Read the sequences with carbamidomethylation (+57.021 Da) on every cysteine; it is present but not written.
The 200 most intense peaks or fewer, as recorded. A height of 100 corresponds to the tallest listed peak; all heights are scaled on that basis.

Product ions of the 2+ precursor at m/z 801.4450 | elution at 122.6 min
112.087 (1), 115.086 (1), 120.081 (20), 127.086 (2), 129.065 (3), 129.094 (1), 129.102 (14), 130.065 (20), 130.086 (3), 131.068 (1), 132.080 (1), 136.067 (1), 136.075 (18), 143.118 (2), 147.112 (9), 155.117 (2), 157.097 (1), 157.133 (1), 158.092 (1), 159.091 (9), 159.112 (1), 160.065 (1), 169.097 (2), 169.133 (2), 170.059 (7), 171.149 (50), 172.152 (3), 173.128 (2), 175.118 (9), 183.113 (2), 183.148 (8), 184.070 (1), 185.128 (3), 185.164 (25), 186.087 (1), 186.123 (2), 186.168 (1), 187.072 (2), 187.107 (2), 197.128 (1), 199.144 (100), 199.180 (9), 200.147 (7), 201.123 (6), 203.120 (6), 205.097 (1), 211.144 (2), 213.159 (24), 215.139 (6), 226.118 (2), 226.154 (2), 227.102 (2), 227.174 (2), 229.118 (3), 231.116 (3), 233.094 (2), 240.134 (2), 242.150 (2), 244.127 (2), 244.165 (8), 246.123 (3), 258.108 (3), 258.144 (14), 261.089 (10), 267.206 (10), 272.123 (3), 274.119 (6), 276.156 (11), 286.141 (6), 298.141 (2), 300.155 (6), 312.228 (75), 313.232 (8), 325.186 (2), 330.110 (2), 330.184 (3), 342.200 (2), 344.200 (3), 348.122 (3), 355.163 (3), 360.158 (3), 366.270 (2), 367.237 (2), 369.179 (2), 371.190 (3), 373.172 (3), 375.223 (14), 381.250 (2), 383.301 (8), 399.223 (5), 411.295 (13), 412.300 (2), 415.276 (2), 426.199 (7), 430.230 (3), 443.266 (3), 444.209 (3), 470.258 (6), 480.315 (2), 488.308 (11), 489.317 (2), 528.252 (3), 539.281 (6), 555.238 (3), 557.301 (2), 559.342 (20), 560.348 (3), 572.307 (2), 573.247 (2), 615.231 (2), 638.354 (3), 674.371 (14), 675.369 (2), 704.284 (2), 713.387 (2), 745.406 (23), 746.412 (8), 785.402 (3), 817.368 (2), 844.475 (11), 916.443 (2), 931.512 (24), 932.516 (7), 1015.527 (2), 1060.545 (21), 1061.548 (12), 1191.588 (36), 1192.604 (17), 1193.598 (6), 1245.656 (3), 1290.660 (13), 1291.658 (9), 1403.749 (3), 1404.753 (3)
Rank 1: VVLVMESVADALVEK
Posterior probability: 0.99
Mods: none; Intensity explained: 70%; Bonds covered: 13 of 14; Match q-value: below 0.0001; Taxon: Glycine max; Order not fixed by the main ion series: none
Peak labels: 129.102 = y1-H2O; 130.086 = y1-NH3; 147.112 = y1; 157.133 = AL-CO internal; 159.112 = SV-CO internal; 169.097 = SV-H2O internal; 171.149 = a2; 172.152 = a2 M+1; 185.128 = AL internal; 185.164 = VL-CO internal; 186.168 = VL-CO internal M+1; 187.072 = AD internal; 187.107 = SV internal; 199.144 = b2; 200.147 = b2 M+1; 201.123 = VE-CO internal; 203.120 = VM-CO internal; 213.159 = VL internal; 229.118 = VE internal; 231.116 = VM internal; 233.094 = ME-CO internal; 258.108 = ADA internal; 258.144 = y2-H2O; 261.089 = ME internal; 276.156 = y2; 286.141 = VAD internal; 300.155 = DAL internal; 312.228 = b3; 313.232 = b3 M+1; 330.110 = MES-H2O internal; 342.200 = LVE internal; 344.200 = LVM internal; 348.122 = MES internal; 360.158 = VME internal; 371.190 = ADAL internal; 373.172 = SVAD internal; 375.223 = y3; 383.301 = a4; 399.223 = DALV internal; 411.295 = b4; 412.300 = b4 M+1; 443.266 = VLVM internal; 488.308 = y4; 559.342 = y5; 560.348 = y5 M+1; 674.371 = y6; 675.369 = y6 M+1; 745.406 = y7; 746.412 = y7 M+1; 844.475 = y8; 931.512 = y9; 932.516 = y9 M+1; 1060.545 = y10; 1061.548 = y10 M+1; 1191.588 = y11; 1290.660 = y12; 1291.658 = y12 M+1; 1403.749 = y13; 1404.753 = y13 M+1

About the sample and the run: The biological material was derived from Glycine max. The sample: material: leaf; setting: growth chamber, vermiculite; time: 28 days after planting. The proteins were cleaved with trypsin. The instrument in this experiment was Q Exactive HF.